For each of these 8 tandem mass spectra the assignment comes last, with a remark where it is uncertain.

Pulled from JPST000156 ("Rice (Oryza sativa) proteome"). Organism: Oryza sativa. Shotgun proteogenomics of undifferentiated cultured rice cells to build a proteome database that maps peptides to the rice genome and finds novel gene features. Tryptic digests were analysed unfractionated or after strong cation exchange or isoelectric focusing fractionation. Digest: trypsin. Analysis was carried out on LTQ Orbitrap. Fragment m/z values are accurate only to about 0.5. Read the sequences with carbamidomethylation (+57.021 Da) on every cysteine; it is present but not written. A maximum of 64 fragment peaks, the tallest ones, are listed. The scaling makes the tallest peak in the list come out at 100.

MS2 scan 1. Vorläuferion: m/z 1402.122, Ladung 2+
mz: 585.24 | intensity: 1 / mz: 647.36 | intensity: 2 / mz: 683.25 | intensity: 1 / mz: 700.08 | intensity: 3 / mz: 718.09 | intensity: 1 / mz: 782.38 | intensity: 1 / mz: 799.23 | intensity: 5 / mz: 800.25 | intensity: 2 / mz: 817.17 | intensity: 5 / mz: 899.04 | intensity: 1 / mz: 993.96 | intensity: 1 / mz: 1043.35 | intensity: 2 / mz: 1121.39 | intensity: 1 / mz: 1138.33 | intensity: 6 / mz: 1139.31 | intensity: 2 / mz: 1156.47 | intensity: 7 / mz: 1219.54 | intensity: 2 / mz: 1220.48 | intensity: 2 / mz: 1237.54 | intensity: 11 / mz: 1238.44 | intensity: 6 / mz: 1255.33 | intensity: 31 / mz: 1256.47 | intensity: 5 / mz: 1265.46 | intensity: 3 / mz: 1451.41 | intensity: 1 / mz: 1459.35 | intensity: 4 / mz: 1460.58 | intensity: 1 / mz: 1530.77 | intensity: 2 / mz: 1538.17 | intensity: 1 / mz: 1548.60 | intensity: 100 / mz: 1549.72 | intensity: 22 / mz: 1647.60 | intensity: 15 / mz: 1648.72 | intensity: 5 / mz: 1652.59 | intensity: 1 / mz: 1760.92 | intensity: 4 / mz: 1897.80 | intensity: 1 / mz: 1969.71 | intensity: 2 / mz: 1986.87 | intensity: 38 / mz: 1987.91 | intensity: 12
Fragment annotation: 1265.46 is y11, 1548.60 is y14, 1647.60 is y15, 1760.92 is y16, 1986.87 is y18, 718.09 is b6, 817.17 is b7, 1156.47 is b10, 1255.33 is b11, 1652.59 is b15, 1530.77 is y14-18, 700.08 is b6-18, 799.23 is b7-18, 1138.33 is b10-18, 1237.54 is b11-18, 1256.47 is b11 13C, 1549.72 is y14 13C, 1648.72 is y15 13C, 1987.91 is y18 13C
First choice: EENDDDVPELVPGENFEEVAQETKA (90%)
Mods: none
Elemental formula: C118H179N29O50
Measured neutral mass: 2802.229 Da

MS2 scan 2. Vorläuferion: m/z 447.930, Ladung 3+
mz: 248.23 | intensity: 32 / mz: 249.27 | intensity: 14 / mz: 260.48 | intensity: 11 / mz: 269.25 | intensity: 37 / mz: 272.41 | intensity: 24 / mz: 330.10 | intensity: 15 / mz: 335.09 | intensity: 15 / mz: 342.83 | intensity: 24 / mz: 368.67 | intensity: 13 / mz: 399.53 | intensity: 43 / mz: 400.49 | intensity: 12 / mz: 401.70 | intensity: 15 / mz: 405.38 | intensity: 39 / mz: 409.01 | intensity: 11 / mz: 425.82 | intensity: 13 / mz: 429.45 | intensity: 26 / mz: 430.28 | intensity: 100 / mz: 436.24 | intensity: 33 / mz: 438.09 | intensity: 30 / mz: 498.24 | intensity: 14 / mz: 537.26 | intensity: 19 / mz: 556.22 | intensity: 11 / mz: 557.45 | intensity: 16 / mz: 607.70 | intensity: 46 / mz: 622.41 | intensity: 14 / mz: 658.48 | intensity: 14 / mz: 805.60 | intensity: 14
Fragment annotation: 269.25 is y4(2+), 342.83 is y5(2+), 557.45 is b5, 658.48 is b6, 330.10 is b6(2+), 805.60 is b7, 399.53 is b10(3+), 537.26 is y4 or y9(2+)
First choice: IRTSVTFHRPK (60%); other (40%)
Measured neutral mass: 1340.768 Da

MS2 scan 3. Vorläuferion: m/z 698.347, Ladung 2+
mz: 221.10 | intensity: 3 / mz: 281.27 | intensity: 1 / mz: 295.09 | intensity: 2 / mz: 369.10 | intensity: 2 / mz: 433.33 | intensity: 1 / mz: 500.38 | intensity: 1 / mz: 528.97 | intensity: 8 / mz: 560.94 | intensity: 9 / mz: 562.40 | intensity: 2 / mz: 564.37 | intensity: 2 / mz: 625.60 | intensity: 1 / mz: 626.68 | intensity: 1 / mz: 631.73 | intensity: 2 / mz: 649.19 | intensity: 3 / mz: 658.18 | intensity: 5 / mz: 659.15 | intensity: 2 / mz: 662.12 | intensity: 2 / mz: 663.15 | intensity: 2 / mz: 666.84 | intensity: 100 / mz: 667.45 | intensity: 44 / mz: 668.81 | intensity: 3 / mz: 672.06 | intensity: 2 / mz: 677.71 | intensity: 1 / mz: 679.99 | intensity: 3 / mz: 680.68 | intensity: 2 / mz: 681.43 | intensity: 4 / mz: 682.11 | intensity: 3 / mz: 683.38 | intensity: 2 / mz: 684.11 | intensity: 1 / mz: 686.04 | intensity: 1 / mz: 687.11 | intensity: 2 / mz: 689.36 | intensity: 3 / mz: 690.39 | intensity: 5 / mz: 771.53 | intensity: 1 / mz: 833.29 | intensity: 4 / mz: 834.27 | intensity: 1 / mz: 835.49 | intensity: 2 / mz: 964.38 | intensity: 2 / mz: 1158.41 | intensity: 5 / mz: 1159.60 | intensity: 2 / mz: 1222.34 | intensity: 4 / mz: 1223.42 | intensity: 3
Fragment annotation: none made
First choice: not identified
Measured neutral mass: 1394.679 Da

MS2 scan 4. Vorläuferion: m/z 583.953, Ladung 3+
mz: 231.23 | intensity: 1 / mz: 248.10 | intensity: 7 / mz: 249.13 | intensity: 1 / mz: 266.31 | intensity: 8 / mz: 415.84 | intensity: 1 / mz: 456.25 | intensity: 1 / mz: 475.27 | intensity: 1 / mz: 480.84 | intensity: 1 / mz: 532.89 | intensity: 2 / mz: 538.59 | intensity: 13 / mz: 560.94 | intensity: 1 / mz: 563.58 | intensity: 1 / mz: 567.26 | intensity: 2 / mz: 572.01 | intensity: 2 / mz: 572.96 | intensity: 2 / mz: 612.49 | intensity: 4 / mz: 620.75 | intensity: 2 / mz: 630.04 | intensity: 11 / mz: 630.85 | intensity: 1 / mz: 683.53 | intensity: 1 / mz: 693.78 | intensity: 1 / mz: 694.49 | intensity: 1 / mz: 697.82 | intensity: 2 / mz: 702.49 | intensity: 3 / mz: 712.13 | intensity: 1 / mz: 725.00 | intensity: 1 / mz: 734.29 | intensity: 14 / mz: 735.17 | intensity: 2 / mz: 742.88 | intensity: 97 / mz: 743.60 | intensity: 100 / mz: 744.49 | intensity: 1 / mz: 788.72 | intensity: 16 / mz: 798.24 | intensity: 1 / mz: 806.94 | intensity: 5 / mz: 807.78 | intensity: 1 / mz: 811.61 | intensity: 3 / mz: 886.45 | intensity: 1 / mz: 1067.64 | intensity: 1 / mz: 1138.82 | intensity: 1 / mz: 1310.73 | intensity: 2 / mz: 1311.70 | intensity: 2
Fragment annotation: 612.49 is y5, 811.61 is y7, 630.04 is y11(2+), 742.88 is y13(2+), 806.94 is y14(2+), 538.59 is y14(3+), 266.31 is b2, 1067.64 is b9, 702.49 is b12(2+), 788.72 is b14(2+), 248.10 is b2-18, 734.29 is y13-18(2+) or y13-17(2+)
First choice: HKPESCSIQAHKGDR (99%)
Mods: only the fixed ones
Elemental formula: C71H116N26O24S
Measured neutral mass: 1748.837 Da

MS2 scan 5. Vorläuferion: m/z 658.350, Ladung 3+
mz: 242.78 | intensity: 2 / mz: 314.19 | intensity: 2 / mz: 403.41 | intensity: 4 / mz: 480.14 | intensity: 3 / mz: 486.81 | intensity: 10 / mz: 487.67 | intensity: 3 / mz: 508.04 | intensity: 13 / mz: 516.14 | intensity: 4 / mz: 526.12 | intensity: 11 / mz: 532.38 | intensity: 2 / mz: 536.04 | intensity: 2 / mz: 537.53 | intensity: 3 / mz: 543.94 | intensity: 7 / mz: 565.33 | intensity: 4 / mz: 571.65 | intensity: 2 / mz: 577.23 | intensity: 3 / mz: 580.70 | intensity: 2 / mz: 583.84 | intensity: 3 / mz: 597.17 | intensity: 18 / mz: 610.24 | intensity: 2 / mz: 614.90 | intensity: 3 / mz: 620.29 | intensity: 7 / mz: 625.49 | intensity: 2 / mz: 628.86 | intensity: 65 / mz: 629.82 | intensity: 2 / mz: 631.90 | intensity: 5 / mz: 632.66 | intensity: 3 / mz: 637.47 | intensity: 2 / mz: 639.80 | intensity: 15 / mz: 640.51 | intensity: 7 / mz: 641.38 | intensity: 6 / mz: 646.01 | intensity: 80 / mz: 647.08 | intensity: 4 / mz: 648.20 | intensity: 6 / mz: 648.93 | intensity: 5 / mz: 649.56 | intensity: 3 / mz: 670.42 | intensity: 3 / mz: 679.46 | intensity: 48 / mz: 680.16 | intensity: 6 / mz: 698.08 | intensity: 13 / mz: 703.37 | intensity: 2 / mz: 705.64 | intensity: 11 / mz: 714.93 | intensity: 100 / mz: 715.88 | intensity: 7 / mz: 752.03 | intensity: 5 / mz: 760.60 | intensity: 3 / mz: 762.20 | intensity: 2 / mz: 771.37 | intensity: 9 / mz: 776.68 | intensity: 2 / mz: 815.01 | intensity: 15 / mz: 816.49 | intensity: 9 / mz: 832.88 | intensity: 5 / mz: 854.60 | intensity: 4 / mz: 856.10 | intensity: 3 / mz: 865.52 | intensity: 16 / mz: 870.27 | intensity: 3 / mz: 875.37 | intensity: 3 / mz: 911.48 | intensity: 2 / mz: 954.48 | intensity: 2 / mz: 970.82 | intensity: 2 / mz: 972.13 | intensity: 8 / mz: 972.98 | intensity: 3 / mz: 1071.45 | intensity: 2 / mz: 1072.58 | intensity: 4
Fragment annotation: none made
First choice: not identified
Measured neutral mass: 1972.028 Da

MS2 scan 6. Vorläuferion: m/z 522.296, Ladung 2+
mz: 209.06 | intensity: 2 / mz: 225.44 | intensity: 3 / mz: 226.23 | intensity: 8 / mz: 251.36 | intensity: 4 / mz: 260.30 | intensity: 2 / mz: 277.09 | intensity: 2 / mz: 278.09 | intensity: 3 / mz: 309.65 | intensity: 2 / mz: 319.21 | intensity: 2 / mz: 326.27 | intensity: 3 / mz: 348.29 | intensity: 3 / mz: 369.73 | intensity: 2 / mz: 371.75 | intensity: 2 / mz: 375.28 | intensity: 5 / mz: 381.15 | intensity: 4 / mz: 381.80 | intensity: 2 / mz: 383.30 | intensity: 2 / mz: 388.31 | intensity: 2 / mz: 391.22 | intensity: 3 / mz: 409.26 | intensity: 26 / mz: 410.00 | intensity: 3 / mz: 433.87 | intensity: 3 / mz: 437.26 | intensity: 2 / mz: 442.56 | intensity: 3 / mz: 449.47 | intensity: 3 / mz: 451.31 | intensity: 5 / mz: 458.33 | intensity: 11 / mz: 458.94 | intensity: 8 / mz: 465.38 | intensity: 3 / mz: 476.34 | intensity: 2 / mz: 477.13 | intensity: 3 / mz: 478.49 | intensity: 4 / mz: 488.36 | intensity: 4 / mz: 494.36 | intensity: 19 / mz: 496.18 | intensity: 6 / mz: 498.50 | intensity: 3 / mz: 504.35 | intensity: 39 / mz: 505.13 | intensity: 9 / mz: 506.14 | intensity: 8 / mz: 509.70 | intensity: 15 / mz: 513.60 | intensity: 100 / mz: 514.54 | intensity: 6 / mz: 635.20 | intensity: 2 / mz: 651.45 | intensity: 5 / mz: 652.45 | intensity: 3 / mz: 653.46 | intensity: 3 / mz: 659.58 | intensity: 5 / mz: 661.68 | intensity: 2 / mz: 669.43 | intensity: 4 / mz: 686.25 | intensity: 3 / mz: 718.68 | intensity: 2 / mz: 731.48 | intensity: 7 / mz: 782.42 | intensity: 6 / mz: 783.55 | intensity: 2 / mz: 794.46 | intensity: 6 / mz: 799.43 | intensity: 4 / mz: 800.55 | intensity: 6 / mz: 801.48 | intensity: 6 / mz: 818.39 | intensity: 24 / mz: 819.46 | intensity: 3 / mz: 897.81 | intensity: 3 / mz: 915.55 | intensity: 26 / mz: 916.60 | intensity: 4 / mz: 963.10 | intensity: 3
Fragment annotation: 375.28 is y3, 504.35 is y4, 731.48 is y7, 818.39 is y8, 915.55 is y9, 458.33 is y9(2+), 226.23 is b2, 669.43 is b7, 800.55 is y8-18, 409.26 is b5-18, 651.45 is b7-18, 513.60 is p-18(2+), 819.46 is y8 13C, 916.60 is y9 13C
First choice: KPSGGIESLR (85%); other (15%)
Mods: none
Elemental formula: C44H78N14O15
Measured neutral mass: 1042.577 Da

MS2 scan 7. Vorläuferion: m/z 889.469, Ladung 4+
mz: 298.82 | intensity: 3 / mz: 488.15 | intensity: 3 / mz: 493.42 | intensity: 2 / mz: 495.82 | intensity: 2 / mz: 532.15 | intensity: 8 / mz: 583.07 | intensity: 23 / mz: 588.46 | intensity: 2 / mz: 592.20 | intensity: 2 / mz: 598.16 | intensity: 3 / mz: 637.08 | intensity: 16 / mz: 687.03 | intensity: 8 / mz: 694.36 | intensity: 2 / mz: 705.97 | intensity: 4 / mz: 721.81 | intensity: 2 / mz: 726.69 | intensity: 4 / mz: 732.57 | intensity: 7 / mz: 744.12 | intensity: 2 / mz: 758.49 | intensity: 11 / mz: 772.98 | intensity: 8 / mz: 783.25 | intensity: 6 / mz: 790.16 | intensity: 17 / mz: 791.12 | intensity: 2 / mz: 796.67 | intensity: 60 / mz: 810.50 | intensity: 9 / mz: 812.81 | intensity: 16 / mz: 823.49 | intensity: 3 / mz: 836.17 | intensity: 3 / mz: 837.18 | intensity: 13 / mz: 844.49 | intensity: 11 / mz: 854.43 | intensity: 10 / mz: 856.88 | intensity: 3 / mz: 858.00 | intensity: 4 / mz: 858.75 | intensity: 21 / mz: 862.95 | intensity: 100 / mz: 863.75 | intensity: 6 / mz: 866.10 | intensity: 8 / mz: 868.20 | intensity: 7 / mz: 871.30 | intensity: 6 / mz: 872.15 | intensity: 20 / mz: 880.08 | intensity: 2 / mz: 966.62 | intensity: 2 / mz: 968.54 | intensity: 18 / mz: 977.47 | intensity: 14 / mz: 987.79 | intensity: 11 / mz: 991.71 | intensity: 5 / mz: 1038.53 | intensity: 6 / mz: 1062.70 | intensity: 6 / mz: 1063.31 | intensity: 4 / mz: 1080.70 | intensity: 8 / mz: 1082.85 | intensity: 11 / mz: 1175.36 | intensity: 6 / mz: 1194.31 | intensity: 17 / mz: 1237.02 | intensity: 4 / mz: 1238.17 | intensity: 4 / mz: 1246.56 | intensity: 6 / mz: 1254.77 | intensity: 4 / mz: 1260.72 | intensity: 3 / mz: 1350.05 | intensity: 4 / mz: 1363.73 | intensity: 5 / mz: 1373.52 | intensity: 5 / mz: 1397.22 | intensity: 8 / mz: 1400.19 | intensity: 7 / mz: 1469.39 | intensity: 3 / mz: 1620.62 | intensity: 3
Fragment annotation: none made
First choice: not identified
Measured neutral mass: 3553.847 Da

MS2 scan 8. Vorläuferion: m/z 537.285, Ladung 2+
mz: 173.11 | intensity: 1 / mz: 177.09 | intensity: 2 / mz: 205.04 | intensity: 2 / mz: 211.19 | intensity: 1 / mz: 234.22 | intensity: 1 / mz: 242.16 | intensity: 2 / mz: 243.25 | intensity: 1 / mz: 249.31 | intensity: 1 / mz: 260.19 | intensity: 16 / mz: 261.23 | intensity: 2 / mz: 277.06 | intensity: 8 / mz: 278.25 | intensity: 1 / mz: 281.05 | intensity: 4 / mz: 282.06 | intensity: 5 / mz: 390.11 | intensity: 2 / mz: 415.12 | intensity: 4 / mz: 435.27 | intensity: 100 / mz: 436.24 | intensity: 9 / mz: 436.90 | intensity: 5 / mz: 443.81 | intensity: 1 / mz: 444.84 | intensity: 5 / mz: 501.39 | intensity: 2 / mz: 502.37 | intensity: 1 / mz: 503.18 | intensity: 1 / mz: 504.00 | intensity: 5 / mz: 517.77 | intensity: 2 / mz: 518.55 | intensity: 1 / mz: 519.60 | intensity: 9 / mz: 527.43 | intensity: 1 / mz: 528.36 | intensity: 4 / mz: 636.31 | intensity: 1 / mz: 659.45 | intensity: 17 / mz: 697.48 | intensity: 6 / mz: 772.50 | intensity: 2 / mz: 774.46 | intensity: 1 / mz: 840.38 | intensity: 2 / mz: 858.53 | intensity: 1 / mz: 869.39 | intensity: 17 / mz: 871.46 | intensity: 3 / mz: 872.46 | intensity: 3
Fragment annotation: 659.45 is y6, 869.39 is y8, 435.27 is y8(2+), 415.12 is b4, 177.09 is a2, 697.48 is a7, 528.36 is p-18(2+)
First choice: GFPLPNVDSK (85%); other (15%)
Mods: none
Elemental formula: C49H76N12O15
Measured neutral mass: 1072.555 Da